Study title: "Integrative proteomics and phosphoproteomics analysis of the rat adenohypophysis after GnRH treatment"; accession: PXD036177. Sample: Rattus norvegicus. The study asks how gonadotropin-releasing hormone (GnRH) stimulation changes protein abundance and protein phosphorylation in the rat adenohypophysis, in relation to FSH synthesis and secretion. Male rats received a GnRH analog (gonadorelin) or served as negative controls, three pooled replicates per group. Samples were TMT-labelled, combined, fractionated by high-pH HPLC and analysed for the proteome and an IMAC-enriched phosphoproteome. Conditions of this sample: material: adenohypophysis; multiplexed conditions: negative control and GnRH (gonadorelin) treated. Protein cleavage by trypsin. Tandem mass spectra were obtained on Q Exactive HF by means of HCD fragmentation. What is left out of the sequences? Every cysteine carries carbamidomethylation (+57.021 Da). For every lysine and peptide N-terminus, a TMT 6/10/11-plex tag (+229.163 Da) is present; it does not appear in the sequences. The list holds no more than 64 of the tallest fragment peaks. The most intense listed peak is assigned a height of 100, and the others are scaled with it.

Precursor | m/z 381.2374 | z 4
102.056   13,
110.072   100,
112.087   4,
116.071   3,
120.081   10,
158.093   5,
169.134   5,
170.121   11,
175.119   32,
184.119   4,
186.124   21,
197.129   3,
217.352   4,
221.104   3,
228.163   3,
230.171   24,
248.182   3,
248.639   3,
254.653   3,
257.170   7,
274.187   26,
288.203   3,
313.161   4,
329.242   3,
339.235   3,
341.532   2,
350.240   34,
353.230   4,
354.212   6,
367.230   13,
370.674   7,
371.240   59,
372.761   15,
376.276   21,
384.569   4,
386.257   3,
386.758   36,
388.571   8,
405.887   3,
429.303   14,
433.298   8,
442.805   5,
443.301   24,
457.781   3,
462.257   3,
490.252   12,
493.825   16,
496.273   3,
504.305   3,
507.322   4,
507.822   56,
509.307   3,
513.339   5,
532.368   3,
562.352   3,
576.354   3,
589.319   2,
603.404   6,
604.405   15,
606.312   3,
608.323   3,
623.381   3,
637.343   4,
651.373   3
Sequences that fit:
#1 KNAIEHPVR (very high)
Elemental formula: C62[13C]8H118N18[15N]2O17 | Monoisotopic mass: 1520.9193 Da | Matched intensity: 60% | Bonds covered: 6 of 8 | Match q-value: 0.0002 | From protein: Transmembrane 9 superfamily member 2 (Tm9sf2, Q66HG5) | Organism: Rattus norvegicus | Neutral mass: 1520.920 Da
Annotation:
y1	175.119
y2	274.187
y3	371.240
y3++	186.124
y4++	254.653
y5	637.343
b3++	386.758
b4++	443.301
b5++	507.822
b6++	576.354
b6+++	384.569
y1-NH3	158.093
y3-H2O	353.230
y3-NH3	354.212
internal PV-CO	169.134
internal PV	197.129
imm E	102.056
imm H	110.072
imm R-NH3	112.087
intact tag	230.171